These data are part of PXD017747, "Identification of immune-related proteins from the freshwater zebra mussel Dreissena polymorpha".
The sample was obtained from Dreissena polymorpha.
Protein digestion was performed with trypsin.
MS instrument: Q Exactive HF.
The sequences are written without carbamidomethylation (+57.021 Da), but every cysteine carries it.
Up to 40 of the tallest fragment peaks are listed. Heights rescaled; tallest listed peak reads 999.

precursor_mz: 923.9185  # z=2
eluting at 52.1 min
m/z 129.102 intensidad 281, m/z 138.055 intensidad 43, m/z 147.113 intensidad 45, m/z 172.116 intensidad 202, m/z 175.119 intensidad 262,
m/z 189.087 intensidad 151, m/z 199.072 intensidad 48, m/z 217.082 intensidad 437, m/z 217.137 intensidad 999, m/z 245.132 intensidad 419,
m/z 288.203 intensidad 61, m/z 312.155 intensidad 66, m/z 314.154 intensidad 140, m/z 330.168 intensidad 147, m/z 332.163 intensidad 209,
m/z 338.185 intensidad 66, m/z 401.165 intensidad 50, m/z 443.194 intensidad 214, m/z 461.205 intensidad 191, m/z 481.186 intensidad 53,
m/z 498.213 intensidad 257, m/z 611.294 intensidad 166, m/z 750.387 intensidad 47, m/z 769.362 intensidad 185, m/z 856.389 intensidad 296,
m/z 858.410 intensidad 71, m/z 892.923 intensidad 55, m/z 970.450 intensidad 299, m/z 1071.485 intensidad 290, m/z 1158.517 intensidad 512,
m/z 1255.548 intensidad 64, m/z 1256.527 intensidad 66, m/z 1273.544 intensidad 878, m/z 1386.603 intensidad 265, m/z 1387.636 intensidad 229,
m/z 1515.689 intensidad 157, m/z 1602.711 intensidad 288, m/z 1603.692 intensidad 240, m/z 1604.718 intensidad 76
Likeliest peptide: MISEIDSTNSGTICYR [confident]
Modified residues: only the fixed ones | Precursor error: -0.7 ppm | Intensity explained: 81% | Bonds covered: 14 of 15 | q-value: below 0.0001 | Protein match: EF-hand domain-containing protein (DPMN_051188, A0A9D4CHF6)
Marked peaks:
217.14 → a2
1273.54 → y11
1158.52 → y10
217.08 → internal SE
245.13 → b2
970.45 → y8
856.39 → y7
1071.49 → y9
1602.71 → y14
175.12 → y1
498.21 → y3
443.19 → b4-H2O
332.16 → b3
461.21 → b4
769.36 → y6
611.29 → y4
1515.69 → y13
189.09 → internal ST
330.17 → internal ISE
314.15 → b3-H2O
858.41 → y15++
312.16 → internal ISE-H2O
1256.53 → y11-NH3
338.19 → y2
1255.55 → y11-H2O
481.19 → y3-NH3
199.07 → internal SE-H2O